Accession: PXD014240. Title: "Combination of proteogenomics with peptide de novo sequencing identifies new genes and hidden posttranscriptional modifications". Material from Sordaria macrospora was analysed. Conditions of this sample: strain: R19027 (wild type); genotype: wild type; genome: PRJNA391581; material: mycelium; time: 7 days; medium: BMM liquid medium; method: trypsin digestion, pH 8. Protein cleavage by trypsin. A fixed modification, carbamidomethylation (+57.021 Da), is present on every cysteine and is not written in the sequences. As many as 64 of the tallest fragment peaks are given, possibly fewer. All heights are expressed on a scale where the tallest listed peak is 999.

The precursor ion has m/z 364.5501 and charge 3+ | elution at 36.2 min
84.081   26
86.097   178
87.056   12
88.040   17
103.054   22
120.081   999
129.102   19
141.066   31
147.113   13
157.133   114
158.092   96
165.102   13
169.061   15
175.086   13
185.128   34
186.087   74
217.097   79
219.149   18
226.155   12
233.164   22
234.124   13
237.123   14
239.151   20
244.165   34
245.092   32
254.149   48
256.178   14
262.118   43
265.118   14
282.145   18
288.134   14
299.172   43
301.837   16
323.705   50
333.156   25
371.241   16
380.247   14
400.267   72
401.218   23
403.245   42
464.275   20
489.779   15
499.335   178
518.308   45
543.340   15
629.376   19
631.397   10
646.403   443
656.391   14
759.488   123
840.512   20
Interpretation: FNALFVRPK [confident, 99%]
Modified residues: none
Chemical formula: C53H82N14O11
Precursor error: -0.3 ppm
Source protein: Dynein heavy chain, cytoplasmic (SMACR_00761, A0A8S9A2I0)
Position in protein: 613-621
Precursor neutral mass: 1090.628 Da
Stretches of unproven order: F1-N2
Annotated peaks: 147.113 -> y1, 244.165 -> y2, 400.267 -> y3, 499.335 -> y4, 646.403 -> y5, 323.705 -> y5²⁺, 759.488 -> y6, 380.247 -> y6²⁺, 262.118 -> b2, 333.156 -> b3, 129.102 -> y1-H2O, 226.155 -> y2-H2O, 629.376 -> y5-NH3, 464.275 -> y8-NH3²⁺, 245.092 -> b2-NH3, 234.124 -> a2, 157.133 -> internal AL-CO, 158.092 -> internal NA-CO, 185.128 -> internal AL, 186.087 -> internal NA, 256.178 -> internal VR, 299.172 -> internal NAL, 403.245 -> internal FVR, 84.081 -> immonium K-NH3, 86.097 -> immonium L/I, 87.056 -> immonium N, 120.081 -> immonium F